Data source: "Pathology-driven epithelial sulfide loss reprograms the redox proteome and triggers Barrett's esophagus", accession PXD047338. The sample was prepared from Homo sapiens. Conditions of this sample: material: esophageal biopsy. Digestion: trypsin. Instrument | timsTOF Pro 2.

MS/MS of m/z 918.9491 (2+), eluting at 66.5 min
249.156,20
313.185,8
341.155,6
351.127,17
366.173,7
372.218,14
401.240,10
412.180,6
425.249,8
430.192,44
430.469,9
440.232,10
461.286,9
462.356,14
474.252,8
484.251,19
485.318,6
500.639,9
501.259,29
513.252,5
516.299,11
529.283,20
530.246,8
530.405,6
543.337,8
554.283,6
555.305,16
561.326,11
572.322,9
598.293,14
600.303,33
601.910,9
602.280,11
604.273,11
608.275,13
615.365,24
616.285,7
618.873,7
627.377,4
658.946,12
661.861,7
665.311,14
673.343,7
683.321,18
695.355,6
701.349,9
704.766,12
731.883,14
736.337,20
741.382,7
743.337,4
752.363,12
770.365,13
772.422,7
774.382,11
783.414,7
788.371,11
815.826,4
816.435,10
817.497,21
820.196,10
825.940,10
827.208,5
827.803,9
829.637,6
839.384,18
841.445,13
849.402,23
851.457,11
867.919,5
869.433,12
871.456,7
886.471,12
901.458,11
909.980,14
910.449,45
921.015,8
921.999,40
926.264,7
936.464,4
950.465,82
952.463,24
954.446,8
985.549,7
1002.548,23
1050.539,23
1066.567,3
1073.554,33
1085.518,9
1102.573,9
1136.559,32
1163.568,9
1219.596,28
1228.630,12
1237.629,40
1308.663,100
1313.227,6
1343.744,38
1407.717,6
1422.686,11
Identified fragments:
- 608.275: y5
- 736.337: y6
- 950.465: y8
- 1136.559: y10
- 1237.629: y11
- 1308.663: y12
- 1407.717: y13
- 430.192: b5
- 600.303: b7
- 701.349: b8
- 788.371: b9
- 886.471: y8-64
- 1219.596: y11-18
- 695.355: y13-18^2
- 412.180: b5-18
- 770.365: b9-18
- 869.433: b10-18
- 910.449: precursor-17^2
- 401.240: internal TSVL
Peptide candidates:
1. SAAEAVATSVLTQM[+15.9949]ASQR (confidence 90%)
Modifications: oxidation on M14
Chemical formula: C74H129N23O29S
Monoisotopic mass: 1835.9047 Da
Error: -11.5 ppm
Matched intensity: 35%
Bonds covered: 8 of 17
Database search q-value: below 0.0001
Protein: Cyclic AMP-dependent transcription factor ATF-7 (ATF7, P17544)
Position in protein: 444-461
Precursor neutral mass: 1835.884 Da
Order not fixed by the main ion series: S1-A5, L11-T12, M14-R18